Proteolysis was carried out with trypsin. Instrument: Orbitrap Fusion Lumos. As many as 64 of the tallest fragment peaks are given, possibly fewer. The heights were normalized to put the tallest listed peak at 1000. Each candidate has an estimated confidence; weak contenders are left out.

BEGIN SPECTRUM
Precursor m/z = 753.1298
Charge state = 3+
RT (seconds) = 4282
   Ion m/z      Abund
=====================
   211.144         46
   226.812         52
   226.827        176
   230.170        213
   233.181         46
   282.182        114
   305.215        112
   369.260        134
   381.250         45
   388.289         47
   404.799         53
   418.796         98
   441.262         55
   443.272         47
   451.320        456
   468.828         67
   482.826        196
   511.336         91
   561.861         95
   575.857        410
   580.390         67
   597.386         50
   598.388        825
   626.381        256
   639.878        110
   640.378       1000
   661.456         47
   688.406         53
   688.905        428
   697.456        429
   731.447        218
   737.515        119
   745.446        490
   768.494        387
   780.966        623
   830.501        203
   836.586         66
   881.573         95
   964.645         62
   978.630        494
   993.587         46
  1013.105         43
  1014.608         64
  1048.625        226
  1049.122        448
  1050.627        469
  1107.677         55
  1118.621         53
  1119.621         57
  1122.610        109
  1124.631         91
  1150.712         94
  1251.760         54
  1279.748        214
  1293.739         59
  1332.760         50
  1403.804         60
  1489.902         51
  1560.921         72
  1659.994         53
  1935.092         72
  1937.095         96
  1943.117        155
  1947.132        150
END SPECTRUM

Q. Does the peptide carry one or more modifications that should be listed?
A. Yes, the peptide is modified: a TMTpro tag on the N-terminus, a TMTpro tag on K1 and a TMTpro tag on K12.

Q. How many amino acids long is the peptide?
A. It contains 12 residues.

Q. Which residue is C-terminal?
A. K (lysine).

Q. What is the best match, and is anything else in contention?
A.
1) [TMTpro]-K[TMTpro]VQGEEPLAVFK[TMTpro] [almost certain]

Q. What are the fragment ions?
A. 211.144 [internal PL]; 282.182 [internal PLA]; 305.215 [intact tag]; 369.260 [b1++]; 381.250 [internal PLAV]; 418.796 [b2++]; 451.320 [y1+]; 482.826 [b3++]; 511.336 [b4++]; 575.857 [b5++]; 598.388 [y2+]; 640.378 [b6++]; 688.905 [b7++]; 697.456 [y3+]; 737.515 [b1+]; 745.446 [b8++]; 768.494 [y4+]; 780.966 [b9++]; 830.501 [b10++]; 836.586 [b2+]; 881.573 [y5+]; 964.645 [b3+]; 978.630 [y6+]; 1107.677 [y7+]; 1150.712 [b5+]; 1251.760 [a6+]; 1279.748 [b6+]; 1293.739 [y9+]; 1560.921 [b9+]; 1659.994 [b10+]

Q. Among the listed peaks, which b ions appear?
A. b1, b2, b3, b4, b5, b6, b7, b8, b9 and b10.

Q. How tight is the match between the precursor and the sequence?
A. Since the calculated m/z is 753.1294, the error works out to +0.5 ppm.